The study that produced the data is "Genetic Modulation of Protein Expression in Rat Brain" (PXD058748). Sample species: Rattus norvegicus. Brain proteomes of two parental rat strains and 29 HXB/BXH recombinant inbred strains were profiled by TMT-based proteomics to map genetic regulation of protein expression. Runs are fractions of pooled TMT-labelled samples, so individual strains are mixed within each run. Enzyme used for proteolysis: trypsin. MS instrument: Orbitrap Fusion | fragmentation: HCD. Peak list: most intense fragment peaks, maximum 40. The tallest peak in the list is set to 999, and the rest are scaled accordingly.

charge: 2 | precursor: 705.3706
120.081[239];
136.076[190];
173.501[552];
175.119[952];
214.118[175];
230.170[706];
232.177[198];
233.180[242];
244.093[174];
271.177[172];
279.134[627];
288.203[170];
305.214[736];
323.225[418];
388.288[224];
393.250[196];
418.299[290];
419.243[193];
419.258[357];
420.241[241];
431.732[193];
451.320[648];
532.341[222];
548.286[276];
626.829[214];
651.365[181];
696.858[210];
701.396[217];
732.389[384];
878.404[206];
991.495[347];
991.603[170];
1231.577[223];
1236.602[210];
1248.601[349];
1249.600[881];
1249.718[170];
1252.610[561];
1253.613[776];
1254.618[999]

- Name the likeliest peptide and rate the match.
  [+304.2071]-NLSNEEMIR, 99%

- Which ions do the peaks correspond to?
  175.119 y1, 305.214 cleaved tag, 419.258 b1, 991.495 b6, 548.286 y4, 532.341 b2, 696.858 precursor-NH3++, 878.404 y7, 419.243 y3, 271.177 y2-NH3, 288.203 y2

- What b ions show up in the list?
  b1, b2 and b6.

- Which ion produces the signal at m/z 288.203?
  The ion at m/z 288.203 is y2, corresponding to the last 2 residues (IR), charge 1+.

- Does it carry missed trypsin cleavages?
  Count: 0.

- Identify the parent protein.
  Transcription elongation factor A protein-like 1 (Tceal1, Q5PPP3), residues 127 to 135.